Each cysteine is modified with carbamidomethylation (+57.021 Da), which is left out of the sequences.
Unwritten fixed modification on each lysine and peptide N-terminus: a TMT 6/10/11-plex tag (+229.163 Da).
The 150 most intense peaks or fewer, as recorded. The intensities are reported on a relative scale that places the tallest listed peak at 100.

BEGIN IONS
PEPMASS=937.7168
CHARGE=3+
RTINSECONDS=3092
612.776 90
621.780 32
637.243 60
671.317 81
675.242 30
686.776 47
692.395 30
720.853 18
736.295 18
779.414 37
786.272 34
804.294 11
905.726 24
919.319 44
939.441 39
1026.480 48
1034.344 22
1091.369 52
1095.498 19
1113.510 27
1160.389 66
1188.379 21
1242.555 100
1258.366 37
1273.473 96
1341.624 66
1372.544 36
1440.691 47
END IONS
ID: EVFSSCSSEVVLS[Phospho]GDDEEY[Phospho]QR
Chance of being right: 0.99
Calculated mass: 2810.1234 Da; Mass error: +1.8 ppm; Bonds covered: 13 of 20; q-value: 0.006; From protein: Neuroblast differentiation-associated protein AHNAK (AHNAK, Q09666); Organism: Homo sapiens
Ion assignments: 675.242 [y4] | 804.294 [y5] | 919.319 [y6] | 1034.344 [y7] | 1091.369 [y8] | 1258.366 [y9] | 779.414 [b5] | 939.441 [b6] | 1026.480 [b7] | 1113.510 [b8] | 1242.555 [b9] | 1341.624 [b10] | 1440.691 [b11] | 1160.389 [y9-H3PO4] | 1273.473 [y10-H3PO4] | 637.243 [y10-H3PO4^2+] | 1372.544 [y11-H3PO4] | 686.776 [y11-H3PO4^2+] | 1095.498 [b8-H2O]

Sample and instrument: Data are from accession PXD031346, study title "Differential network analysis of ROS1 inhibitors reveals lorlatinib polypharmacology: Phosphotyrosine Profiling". Organism of origin: Homo sapiens. Experimental condition: strain: CUTO28; material: cells; health: ROS1-fusion-positive lung cancer; extract: phosphotyrosine peptides (immunoaffinity and IMAC enrichment); multiplexed conditions: four ROS1 inhibitors (including lorlatinib) and vehicle (DMSO), plus DMSO calibrator channel. The proteins underwent trypsin digestion. Instrument used: Q Exactive.